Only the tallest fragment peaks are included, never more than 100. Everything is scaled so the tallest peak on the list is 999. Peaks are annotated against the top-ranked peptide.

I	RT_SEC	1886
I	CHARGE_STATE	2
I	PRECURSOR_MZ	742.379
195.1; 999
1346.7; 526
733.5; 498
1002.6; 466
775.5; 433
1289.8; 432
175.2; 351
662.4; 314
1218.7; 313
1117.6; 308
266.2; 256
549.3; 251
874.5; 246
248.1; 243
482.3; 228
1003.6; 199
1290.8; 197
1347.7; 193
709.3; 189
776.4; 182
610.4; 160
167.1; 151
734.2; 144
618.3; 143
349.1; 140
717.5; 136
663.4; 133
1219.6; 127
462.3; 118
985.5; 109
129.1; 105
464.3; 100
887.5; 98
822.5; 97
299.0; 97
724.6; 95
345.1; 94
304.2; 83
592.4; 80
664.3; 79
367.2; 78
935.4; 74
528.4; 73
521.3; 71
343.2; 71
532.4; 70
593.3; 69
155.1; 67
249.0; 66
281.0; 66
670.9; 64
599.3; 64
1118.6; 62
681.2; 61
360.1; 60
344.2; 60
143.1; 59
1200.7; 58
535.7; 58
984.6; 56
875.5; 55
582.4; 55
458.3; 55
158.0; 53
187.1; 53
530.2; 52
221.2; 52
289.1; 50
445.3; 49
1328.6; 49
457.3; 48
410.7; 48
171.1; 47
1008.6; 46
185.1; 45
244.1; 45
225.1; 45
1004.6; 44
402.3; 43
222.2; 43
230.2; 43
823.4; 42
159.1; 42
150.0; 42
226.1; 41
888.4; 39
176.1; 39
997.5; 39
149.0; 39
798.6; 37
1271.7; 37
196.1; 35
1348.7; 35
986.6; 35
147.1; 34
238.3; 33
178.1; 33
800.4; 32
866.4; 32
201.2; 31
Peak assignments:
- 195.1: b2
- 1346.7: y13
- 733.5: precursor-18^2+
- 1002.6: y9
- 775.5: y7
- 1289.8: y12
- 175.2: y1
- 662.4: y6
- 1218.7: y11
- 1117.6: y10
- 266.2: b3
- 549.3: y5
- 874.5: y8
- 248.1: b3-18
- 482.3: b5
- 1003.6: y9 isotope
- 1290.8: y12 isotope
- 1347.7: y13 isotope
- 709.3: b7
- 776.4: y7 isotope
- 610.4: b6
- 167.1: a2
- 734.2: precursor-17^2+
- 349.1: b4-18
- 663.4: y6 isotope
- 1219.6: y11 isotope
- 462.3: y4
- 985.5: y9-17
- 464.3: b5-18
- 822.5: b8
- 304.2: y2
- 592.4: b6-18
- 367.2: b4
- 935.4: b9
- 1118.6: y10 isotope
- 1200.7: y11-18
- 984.6: y9-18
- 875.5: y8 isotope
- 445.3: y4-17
- 823.4: b8 isotope
- 1271.7: y12-18
- 986.6: y9-17 isotope
- 238.3: a3
Candidates, best first:
1) HGATDQVLLSGTER [secure]
PTMs: none
Monoisotopic mass: 1482.7427 Da
Matched intensity: 73%

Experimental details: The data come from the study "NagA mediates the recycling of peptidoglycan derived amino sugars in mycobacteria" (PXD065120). The sample was taken from Mycolicibacterium smegmatis. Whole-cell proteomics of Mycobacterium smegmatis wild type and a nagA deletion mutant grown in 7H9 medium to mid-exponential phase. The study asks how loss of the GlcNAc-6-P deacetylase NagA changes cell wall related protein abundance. Recorded for this sample: material: whole cells; medium: Middlebrook 7H9; time: mid-exponential phase (OD600 0.8); genotype: wild type. The digestion used trypsin. What were the spectra measured on? Orbitrap Fusion. The fragment scans are low resolution (about ±0.5 m/z).